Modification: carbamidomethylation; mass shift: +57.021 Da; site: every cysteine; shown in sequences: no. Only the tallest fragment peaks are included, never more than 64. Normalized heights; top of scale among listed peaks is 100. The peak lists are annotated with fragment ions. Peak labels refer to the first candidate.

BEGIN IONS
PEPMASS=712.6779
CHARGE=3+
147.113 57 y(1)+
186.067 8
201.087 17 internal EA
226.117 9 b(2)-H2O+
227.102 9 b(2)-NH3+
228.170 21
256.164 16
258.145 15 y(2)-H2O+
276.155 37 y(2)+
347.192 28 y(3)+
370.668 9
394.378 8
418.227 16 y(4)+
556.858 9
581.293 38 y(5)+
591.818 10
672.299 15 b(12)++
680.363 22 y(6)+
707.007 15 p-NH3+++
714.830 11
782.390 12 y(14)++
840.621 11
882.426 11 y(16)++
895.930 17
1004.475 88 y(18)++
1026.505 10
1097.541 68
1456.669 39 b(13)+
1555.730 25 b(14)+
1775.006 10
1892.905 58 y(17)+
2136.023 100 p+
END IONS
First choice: KDEAEARNEADNLVYAAEK
Certainty: 99%
Modified residues: none; Matched intensity: 75%; Bonds covered: 11 of 18; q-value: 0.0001; Source protein: Chaperone protein DnaK (dnaK, A0A060HMF2); Residues: 508-526; Taxon: Nitrososphaera viennensis; Order not shown by the fragments: A4-E5, A6-N12

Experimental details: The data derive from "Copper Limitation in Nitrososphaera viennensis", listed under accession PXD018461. The sample material stems from Nitrososphaera viennensis EN76. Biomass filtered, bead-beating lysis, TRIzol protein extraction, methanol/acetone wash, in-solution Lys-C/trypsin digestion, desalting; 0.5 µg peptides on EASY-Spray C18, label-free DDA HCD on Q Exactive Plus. Sample details: strain: EN76; material: cells; treatment: copper limitation (TETA chelator); time: 13 days; extract: TRIzol protein extract. Digestion was done with trypsin. Measurements were performed with Q Exactive Plus as the instrument. Charge deconvolution was applied to those fragments whose charge was readable.